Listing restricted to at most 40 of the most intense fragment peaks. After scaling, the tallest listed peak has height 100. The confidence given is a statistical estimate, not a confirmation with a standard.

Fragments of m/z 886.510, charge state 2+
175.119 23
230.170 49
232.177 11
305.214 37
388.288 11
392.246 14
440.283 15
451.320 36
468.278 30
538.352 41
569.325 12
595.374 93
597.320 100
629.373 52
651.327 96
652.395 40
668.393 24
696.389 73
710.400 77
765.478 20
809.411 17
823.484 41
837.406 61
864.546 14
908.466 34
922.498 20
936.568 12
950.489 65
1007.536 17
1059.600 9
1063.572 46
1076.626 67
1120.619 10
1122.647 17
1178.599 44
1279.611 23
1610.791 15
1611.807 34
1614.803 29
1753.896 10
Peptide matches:
#1 (+304.21)-YEVPDVINSK(+304.21), firm, 99%
PTMs: a TMTpro tag on the N-terminus and a TMTpro tag on K10; Chemical formula: C68[13C]14H132N14[15N]4O24; Theoretical neutral mass: 1771.0013 Da; Neutral mass: 1771.005 Da
Annotated peaks:
175.119 23 unassigned
230.170 49 unassigned
232.177 11 unassigned
305.214 37 tag ion
388.288 11 unassigned
392.246 14 unassigned
440.283 15 a1
451.320 36 y1
468.278 30 b1
538.352 41 y2
569.325 12 a2
595.374 93 unassigned
597.320 100 b2
629.373 52 unassigned
651.327 96 unassigned
652.395 40 y3
668.393 24 a3
696.389 73 b3
710.400 77 unassigned
765.478 20 y4
809.411 17 unassigned
823.484 41 unassigned
837.406 61 unassigned
864.546 14 y5
908.466 34 b5
922.498 20 unassigned
936.568 12 unassigned
950.489 65 unassigned
1007.536 17 b6
1059.600 9 y7-17
1063.572 46 unassigned
1076.626 67 y7
1120.619 10 b7
1122.647 17 unassigned
1178.599 44 unassigned
1279.611 23 unassigned
1610.791 15 unassigned
1611.807 34 unassigned
1614.803 29 unassigned
1753.896 10 unassigned

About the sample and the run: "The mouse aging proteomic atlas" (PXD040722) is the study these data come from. Organism: Mus musculus. Recorded for this sample: strain: C57BL/6J; genotype: wild type; mixed in run: ages 6, 15, 24 and 30 months. Proteins were cut into peptides with trypsin. Analysis was carried out on Orbitrap Fusion Lumos.